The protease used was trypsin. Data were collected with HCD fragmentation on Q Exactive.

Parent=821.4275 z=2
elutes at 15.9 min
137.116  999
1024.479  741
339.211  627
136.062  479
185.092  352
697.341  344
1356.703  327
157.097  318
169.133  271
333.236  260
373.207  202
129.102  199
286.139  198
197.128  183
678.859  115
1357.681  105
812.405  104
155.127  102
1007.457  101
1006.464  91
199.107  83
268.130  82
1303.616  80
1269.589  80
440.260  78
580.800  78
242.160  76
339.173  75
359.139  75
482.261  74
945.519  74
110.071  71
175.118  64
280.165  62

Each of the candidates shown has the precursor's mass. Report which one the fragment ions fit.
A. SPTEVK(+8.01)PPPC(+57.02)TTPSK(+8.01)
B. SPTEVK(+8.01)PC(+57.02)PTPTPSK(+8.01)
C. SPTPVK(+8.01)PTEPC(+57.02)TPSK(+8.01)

Answer: C
How many b and y ions match? 8 for A, 8 for B and 13 for C.

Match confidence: 99%
Marked peaks: 137.116 is y1-H2O, 155.127 is y1, 157.097 is a2, 169.133 is int PV-CO, 185.092 is b2, 197.128 is int PV, 199.107 is int PT, 242.160 is y2, 268.130 is b3-H2O, 286.139 is b3, 333.236 is int PVK(+8.01), 339.211 is y3, 359.139 is int PC(+57.02)T, 440.260 is y4, 482.261 is b5, 580.800 is y10^2, 678.859 is y12^2, 697.341 is y6, 945.519 is b9, 1006.464 is y9-H2O, 1007.457 is y9-NH3, 1024.479 is y9, 1356.703 is y12